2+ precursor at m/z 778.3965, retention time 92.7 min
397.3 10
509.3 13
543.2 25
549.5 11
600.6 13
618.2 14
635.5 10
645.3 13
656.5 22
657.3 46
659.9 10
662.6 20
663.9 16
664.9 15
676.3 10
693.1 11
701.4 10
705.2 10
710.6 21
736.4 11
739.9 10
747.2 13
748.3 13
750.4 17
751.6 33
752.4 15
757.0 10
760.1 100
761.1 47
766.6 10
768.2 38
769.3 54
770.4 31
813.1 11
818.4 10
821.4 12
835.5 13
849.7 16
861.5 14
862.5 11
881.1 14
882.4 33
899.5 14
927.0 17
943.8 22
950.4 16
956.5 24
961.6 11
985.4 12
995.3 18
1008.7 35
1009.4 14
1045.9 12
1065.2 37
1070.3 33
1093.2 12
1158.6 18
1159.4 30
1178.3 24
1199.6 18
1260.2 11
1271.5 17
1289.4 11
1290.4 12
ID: ENLENWLNYLNK(+6.02)
Confidence in the match: 99%
Molecular formula: C64[13C]6H104N18O22
Cleavages seen: 5 of 11
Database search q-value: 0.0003
Protein: Guanine nucleotide-binding protein-like 3 (Gnl3, Q8CI11)
Residues: 184-195
Observed mass: 1554.778 Da
Labelled peaks:
| m/z | ion |
|---|---|
| 543.2 | y4 |
| 657.3 | y5 |
| 770.4 | y6 |
| 956.5 | y7 |
| 1199.6 | y9 |
| 899.5 | b7 |
| 768.2 | b6-H2O |
| 1158.6 | b9-H2O |
| 1271.5 | b10-H2O |
| 985.4 | a8 |
| 769.3 | parent-H2O²⁺ |

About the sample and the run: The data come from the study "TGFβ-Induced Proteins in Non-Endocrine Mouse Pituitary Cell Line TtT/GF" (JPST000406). The sample was sourced from Mus musculus. Recorded for this sample: strain: TtT/GF; material: cultured cells; silac mix: vehicle (light) and SB431542 TGFβ receptor I inhibitor (heavy); fraction: fraction 3. Proteolysis: trypsin. Mass spectrometer used: LTQ Orbitrap. Expect fragment mass errors of up to 0.5 m/z.